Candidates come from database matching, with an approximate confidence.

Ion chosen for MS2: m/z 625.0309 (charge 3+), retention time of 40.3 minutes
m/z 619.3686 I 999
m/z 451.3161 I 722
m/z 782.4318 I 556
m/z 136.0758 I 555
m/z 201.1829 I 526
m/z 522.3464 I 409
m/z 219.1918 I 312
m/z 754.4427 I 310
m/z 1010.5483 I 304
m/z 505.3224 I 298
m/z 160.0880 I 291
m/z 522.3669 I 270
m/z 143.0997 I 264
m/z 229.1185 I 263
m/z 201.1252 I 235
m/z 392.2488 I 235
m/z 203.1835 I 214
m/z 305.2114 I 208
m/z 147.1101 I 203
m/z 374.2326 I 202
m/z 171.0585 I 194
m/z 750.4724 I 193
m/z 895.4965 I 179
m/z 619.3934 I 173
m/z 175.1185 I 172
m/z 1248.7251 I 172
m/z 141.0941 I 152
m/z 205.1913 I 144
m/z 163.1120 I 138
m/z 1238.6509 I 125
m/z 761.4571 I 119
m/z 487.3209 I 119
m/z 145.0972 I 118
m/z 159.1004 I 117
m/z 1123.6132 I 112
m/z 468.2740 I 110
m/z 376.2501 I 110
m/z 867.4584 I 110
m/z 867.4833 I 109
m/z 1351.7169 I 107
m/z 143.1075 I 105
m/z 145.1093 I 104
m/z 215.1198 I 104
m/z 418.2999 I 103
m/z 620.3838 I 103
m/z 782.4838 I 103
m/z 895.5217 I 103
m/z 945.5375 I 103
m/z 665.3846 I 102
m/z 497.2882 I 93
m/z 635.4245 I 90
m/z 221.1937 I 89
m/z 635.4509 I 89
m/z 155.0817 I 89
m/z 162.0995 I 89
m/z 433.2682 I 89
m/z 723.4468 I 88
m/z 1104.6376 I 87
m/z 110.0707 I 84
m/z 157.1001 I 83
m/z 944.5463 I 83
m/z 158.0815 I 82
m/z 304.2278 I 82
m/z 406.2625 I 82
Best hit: (itraq8)-SLNYIDLDLAK(itraq8) [confident, 99%]
Modifications: an iTRAQ 8-plex tag on the N-terminus and an iTRAQ 8-plex tag on K11
Molecular formula: C71[13C]14H141N19[15N]2O25
Matched intensity: 41%
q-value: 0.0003
Protein's organism: Mus musculus
Order taken from the database: none
Assigned peaks: y1 (451.3161) | y2 (522.3464) | y3 (635.4509) | y4 (750.4724) | b1 (392.2488) | b2 (505.3224) | b3 (619.3686) | b4 (782.4318) | b5 (895.5217) | b6 (1010.5483) | b7 (1123.6132) | b8 (1238.6509) | b9 (1351.7169) | b2-H2O (487.3209) | Imm-Y (136.0758) | tag ion (305.2114)

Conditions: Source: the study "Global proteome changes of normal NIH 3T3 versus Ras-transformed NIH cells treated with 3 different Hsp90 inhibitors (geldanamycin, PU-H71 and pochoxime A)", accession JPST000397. The sample derives from Mus musculus. Experimental condition: material: cultured fibroblast cells; time: 24 h treatment; medium: DMEM with 10% fetal bovine serum; mixed in run: normal NIH-3T3 and Ras-transformed NIH-3T3 cells treated with vehicle (DMSO), geldanamycin, PU-H71 or pochoxime A. Proteins were proteolysed with trypsin. The data come from TripleTOF 5600.